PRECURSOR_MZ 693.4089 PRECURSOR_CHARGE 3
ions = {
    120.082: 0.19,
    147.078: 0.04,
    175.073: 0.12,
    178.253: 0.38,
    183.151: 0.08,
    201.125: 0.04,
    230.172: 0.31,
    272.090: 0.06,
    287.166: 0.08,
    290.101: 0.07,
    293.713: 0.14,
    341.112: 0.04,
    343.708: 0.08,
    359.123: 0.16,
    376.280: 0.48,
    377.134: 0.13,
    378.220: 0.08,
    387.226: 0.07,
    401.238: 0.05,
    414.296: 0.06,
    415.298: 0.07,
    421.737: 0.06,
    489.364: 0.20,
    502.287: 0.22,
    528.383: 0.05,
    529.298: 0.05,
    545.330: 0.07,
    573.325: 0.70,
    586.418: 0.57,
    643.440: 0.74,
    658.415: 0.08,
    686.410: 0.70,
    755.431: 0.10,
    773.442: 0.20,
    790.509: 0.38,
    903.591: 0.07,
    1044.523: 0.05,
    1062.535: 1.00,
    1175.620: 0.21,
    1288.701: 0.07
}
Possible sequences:
1. [TMT6plex]-GNTAISSSDLLFGPLK[TMT6plex] - 0.99
Modified residues: a TMT 6/10/11-plex tag on the N-terminus and a TMT 6/10/11-plex tag on K16
From protein: Stage 0 sporulation protein A homolog (Dhaf_3739, B8FRJ5)
Location: 121-136
Taxon: Desulfitobacterium hafniense
Observed mass: 2077.205 Da
Residues the ladder does not order: G1-N2, S7-D9
Peak identities:
120.082  immonium F
147.078  internal-SS-CO
175.073  internal-SS
201.125  internal-IS
230.172  whole tag
272.090  internal-SSD-H2O
290.101  internal-SSD
293.713  y3^2
376.280  y1
377.134  internal-SSSD
401.238  b2
489.364  y2
502.287  b3
545.330  a4
573.325  b4
586.418  y3
643.440  y4
658.415  a5
686.410  b5
755.431  b6-H2O
773.442  b6
790.509  y5
903.591  y6
1044.523  b9-H2O
1062.535  b9
1175.620  b10
1288.701  b11

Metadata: The sample was obtained from Desulfitobacterium hafniense DCB-2. Sample details: strain: DCB-2; material: cells; extract: OFF-Gel peptide fraction; fraction: 04. The peptides result from digestion with trypsin. Spectra were acquired by HCD fragmentation; the instrument was Orbitrap Fusion Lumos.